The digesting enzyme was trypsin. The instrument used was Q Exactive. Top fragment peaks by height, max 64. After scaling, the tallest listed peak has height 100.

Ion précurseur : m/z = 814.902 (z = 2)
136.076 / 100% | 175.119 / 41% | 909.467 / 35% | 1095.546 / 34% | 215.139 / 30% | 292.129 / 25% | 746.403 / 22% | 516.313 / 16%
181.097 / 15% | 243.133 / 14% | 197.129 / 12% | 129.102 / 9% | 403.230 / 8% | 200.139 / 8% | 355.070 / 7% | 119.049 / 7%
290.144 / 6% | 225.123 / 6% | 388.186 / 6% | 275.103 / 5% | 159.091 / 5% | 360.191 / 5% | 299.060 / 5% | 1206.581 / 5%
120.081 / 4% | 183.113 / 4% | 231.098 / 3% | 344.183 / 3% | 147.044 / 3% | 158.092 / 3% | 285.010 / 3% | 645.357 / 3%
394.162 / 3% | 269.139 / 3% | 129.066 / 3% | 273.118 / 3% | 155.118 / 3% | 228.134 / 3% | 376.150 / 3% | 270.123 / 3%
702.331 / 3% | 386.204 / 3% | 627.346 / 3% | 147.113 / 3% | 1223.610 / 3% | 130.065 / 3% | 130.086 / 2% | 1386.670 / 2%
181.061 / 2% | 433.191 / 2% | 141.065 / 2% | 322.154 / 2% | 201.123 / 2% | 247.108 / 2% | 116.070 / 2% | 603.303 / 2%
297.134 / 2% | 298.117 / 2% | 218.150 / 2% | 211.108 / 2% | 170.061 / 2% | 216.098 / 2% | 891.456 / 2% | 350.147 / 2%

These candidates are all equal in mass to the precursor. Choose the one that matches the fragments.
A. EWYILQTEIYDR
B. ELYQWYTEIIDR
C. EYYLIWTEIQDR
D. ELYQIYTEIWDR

The answer is ELYQWYTEIIDR, option B. Matched b and y ions by option: 2 for A, 11 for B, 2 for C and 6 for D.

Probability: 0.99
Labelled peaks: [(136.076, "immonium Y"), (175.119, "y1"), (909.467, "y7"), (1095.546, "y8"), (215.139, "a2"), (292.129, "internal YQ"), (746.403, "y6"), (516.313, "y4"), (243.133, "b2"), (403.230, "y3"), (290.144, "y2"), (225.123, "b2-18"), (388.186, "b3-18"), (159.091, "immonium W"), (1206.581, "y9-17"), (231.098, "internal TE"), (344.183, "internal TEI"), (158.092, "y1-17"), (645.357, "y5"), (394.162, "internal YTE"), (273.118, "y2-17"), (376.150, "internal YTE-18"), (702.331, "b5-18"), (386.204, "y3-17"), (627.346, "y5-18"), (1223.610, "y9"), (1386.670, "y10"), (322.154, "internal WY-28"), (603.303, "y9-18(2+)"), (891.456, "y7-18"), (350.147, "internal WY")]